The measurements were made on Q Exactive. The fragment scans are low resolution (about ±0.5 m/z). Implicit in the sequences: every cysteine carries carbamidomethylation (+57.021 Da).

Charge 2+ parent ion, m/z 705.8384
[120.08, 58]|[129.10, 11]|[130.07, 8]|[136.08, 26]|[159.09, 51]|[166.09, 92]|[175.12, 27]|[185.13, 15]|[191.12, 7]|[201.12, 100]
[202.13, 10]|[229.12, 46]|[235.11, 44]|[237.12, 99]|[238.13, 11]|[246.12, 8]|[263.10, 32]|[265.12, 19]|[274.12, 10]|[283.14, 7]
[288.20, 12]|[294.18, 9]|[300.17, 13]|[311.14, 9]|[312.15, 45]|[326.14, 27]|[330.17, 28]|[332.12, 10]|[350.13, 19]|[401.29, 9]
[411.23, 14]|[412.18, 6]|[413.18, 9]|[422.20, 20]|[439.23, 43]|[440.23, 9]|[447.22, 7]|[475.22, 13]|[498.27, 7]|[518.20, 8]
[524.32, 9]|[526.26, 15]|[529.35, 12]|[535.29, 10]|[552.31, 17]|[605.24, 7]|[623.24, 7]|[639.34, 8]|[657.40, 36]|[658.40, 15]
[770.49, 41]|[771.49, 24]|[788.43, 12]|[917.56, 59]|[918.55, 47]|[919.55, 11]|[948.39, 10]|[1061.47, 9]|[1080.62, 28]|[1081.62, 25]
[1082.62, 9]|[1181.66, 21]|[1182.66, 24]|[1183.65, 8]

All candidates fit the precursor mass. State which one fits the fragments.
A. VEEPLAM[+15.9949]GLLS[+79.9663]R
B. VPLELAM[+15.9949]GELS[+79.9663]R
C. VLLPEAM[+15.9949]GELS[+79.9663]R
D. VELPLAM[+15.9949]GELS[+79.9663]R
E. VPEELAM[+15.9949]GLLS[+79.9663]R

Answer: D
The number of matched b and y ions is 5 for A, 6 for B, 6 for C, 9 for D and 4 for E.

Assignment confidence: very high
Identified fragments: a2 201.12; b2 229.12; b4 439.23; b7 770.49; y1 175.12; b7 isotope 771.49; y10 1182.66; b5 552.31; a4 411.23; y6 788.43; y9²⁺ or b5-NH3 535.29; b4 isotope 440.23; a5 524.32; y10 isotope 1183.65; b6-H2O 605.24